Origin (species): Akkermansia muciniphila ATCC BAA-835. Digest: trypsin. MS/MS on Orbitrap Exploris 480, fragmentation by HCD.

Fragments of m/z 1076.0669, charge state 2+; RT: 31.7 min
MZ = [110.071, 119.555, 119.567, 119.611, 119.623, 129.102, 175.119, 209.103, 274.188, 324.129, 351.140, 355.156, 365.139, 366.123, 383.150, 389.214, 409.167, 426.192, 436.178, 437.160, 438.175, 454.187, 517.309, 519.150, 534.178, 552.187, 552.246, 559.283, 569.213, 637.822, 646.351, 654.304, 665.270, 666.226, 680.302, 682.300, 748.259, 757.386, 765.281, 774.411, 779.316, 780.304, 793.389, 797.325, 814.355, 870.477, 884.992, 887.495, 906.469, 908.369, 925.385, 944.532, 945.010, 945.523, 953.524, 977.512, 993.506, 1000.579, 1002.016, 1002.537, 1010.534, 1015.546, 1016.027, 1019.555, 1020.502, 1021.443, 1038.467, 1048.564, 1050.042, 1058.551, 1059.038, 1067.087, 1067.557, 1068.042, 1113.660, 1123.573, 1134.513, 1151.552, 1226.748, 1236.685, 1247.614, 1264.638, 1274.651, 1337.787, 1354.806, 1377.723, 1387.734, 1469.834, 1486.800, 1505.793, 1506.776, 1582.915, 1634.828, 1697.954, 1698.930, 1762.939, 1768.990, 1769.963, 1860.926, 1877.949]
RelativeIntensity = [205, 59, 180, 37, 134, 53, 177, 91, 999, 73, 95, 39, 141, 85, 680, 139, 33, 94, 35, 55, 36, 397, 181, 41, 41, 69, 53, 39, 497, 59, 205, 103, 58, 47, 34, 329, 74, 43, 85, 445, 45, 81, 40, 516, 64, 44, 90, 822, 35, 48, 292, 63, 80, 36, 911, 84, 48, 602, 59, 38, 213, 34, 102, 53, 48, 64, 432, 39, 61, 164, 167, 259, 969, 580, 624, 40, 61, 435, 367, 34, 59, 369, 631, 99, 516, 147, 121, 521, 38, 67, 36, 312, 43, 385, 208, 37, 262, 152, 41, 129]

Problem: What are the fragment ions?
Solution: y1 at 175.119 | y2 at 274.188 | y3 at 389.214 | y4 at 517.309 | y5 at 646.351 | y6 at 774.411 | y7 at 887.495 | y8 at 1000.579 | y9 at 1113.660 | y10 at 1226.748 | y11 at 1354.806 | y12 at 1469.834 | y13 at 1582.915 | y14 at 1697.954 | y15 at 1768.990 | y15(2+) at 884.992 | y16(2+) at 953.524 | b3 at 383.150 | b4 at 454.187 | b5 at 569.213 | b6 at 682.300 | b7 at 797.325 | b8 at 925.385 | b9 at 1038.467 | b10 at 1151.552 | b11 at 1264.638 | b12 at 1377.723 | b13 at 1505.793 | b14 at 1634.828 | b16 at 1877.949 | y6-NH3 at 757.386 | y7-NH3 at 870.477 | y11-NH3 at 1337.787 | y16-NH3(2+) at 945.010 | b3-H2O at 365.139 | b3-NH3 at 366.123 | b4-H2O at 436.178 | b4-NH3 at 437.160 | b5-NH3 at 552.187 | b6-NH3 at 665.270 | b7-H2O at 779.316 | b7-NH3 at 780.304 | b9-NH3 at 1021.443 | b11-NH3 at 1247.614 | b16-NH3 at 1860.926 | a3 at 355.156 | a4 at 426.192 | a6 at 654.304 | precursor-NH3(2+) at 1067.557 | int(HA) at 209.103 | int(HAD) at 324.129 | int(NHAD) at 438.175 | imm(H) at 110.071

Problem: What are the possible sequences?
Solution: {"MNHADLDQLLILQEKDVR": "99%"}

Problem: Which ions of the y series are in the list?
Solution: y1, y2, y3, y4, y5, y6, y7, y8, y9, y10, y11, y12, y13, y14, y15 and y16.